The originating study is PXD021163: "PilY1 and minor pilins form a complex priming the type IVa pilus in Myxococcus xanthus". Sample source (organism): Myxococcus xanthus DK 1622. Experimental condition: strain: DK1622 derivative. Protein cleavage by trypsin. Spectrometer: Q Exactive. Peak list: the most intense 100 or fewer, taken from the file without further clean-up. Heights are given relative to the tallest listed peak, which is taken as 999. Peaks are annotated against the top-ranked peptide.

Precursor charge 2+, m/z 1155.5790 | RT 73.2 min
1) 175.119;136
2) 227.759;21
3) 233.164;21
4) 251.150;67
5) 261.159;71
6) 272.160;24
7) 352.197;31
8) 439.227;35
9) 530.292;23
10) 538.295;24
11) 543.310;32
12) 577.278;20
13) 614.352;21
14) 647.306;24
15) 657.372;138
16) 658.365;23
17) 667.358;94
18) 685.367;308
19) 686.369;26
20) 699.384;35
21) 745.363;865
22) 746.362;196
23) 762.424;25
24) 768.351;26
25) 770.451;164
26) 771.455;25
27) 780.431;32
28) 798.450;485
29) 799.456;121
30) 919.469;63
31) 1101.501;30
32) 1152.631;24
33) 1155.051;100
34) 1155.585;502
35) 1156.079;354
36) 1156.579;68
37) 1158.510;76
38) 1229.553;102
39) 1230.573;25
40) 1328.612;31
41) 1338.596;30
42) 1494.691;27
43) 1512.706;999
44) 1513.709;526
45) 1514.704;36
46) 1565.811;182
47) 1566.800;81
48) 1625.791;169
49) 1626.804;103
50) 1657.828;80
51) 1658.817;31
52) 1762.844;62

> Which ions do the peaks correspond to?
175.12 y1+ | 233.16 a2+ | 251.15 int HL | 261.16 b2+ | 352.20 int THL | 439.23 int STHL | 530.29 b5-H2O+ | 577.28 y4+ | 657.37 a6+ | 667.36 b6-H2O+ | 685.37 b6+ | 686.37 b6+ M+1 | 745.36 y6+ | 746.36 y6+ M+1 | 770.45 a7+ | 771.46 a7+ M+1 | 780.43 b7-H2O+ | 798.45 b7+ | 799.46 b7+ M+1 | 1101.50 y10+ | 1152.63 b11+ | 1155.59 precursor++ | 1156.08 precursor++ M+1 | 1156.58 precursor++ M+2 | 1158.51 y11+ | 1229.55 y12+ | 1328.61 y13+ | 1494.69 y15-H2O+ | 1512.71 y15+ | 1513.71 y15+ M+1 | 1514.70 y15+ M+2 | 1565.81 b16+ | 1625.79 y16+ | 1626.80 y16+ M+1 | 1762.84 y17+

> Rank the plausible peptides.
- LFVSTHLPSVAGGPSDPATWDR: 0.99

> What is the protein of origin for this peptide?
Aromatic amino acid hydroxylase, biopterin-dependent (MXAN_5127, Q1D242), residues 427 to 448.

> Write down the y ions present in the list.
y1, y4, y6, y10, y11, y12, y13, y15, y16 and y17.